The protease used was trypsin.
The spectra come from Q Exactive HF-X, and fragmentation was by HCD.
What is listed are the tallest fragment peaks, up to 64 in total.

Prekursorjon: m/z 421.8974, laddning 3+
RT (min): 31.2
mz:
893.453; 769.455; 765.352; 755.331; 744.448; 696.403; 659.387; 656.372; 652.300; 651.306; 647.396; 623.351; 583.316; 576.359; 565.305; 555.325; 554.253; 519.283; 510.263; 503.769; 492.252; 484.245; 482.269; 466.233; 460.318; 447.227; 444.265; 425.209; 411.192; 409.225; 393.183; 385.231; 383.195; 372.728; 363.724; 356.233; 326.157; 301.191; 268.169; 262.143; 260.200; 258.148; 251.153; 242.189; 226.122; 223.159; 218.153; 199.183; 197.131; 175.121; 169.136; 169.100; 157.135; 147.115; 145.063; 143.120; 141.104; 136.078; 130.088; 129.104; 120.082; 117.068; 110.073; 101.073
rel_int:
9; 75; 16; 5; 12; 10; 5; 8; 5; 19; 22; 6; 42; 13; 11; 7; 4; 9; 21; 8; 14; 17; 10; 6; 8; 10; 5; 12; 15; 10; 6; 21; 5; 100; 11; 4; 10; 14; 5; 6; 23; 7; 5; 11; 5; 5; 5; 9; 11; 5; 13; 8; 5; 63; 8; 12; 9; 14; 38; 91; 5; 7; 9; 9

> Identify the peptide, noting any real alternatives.
SGIIKNPEYDK
Reliability: 0.99
Other contenders: n/a

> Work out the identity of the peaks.
- 117.068: a(2)
- 129.104: y(1)-H2O
- 130.088: y(1)-NH3
- 136.078: imm Y
- 145.063: b(2)
- 147.115: y(1)
- 258.148: b(3)
- 262.143: y(2)
- 326.157: y(5)++
- 356.233: int IKN
- 425.209: y(3)
- 447.227: y(7)++
- 503.769: y(8)++
- 554.253: y(4)
- 651.306: y(5)
- 765.352: y(6)
- 893.453: y(7)
Apparently also in the isolation window: VPAFKPGK, 2+, precursor 422.27. Ions: b(2) 197.131, b(3) 268.169, y(3) 301.191, y(5) 576.359, y(6) 647.396, y(7) 744.448